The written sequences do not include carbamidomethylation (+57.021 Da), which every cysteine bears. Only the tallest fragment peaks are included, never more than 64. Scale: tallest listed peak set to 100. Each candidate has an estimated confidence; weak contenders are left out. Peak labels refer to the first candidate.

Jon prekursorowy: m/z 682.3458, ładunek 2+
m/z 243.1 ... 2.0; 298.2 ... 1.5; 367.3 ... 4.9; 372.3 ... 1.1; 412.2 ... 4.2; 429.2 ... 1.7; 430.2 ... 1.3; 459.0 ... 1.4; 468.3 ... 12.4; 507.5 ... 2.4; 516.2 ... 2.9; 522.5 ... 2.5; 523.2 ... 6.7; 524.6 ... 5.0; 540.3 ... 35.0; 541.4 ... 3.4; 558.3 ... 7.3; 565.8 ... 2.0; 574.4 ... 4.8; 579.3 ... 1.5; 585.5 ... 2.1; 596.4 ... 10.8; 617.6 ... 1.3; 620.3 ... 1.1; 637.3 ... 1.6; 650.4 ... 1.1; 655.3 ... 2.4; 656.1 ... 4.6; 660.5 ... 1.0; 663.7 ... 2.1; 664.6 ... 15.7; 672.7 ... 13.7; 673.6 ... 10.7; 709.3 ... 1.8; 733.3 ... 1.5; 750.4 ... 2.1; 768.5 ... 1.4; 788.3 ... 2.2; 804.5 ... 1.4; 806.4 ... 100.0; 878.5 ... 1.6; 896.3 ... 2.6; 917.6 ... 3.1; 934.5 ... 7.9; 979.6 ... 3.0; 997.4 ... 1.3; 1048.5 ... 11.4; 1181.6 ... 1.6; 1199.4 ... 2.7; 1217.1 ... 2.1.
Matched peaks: y3 +GYK at 367.3, y4 +T at 468.3, y5 +Q at 596.4, y7 +PI at 806.4, y8 +Q at 934.5, y9 +N at 1048.5, y10 2+ +V at 574.4, b5 at 558.3, b6 +P at 655.3, y8-NH3 at 917.6, b3-H2O at 298.2, b4-H2O at 412.2, b5-H2O at 540.3, b6-H2O at 637.3, b7-H2O at 750.4, b8-H2O at 878.5, b9-H2O at 979.6
Possible peptides:
1) ESVNQPIQTGYK - 99%
Share of listed intensity explained: 67%
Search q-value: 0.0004
Organism: Acetobacterium wieringae
Neutral mass: 1362.677 Da
Residues whose order the peaks leave open: E1-S2, G10-K12

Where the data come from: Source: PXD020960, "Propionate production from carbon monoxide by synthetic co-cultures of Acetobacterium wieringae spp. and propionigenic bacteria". The study's record names Acetobacterium wieringae and Anaerotignum neopropionicum DSM 3847. The enzyme used for digestion was trypsin. Mass spectrometer LTQ Orbitrap, fragmentation CID. Expect fragment mass errors of up to 0.5 m/z.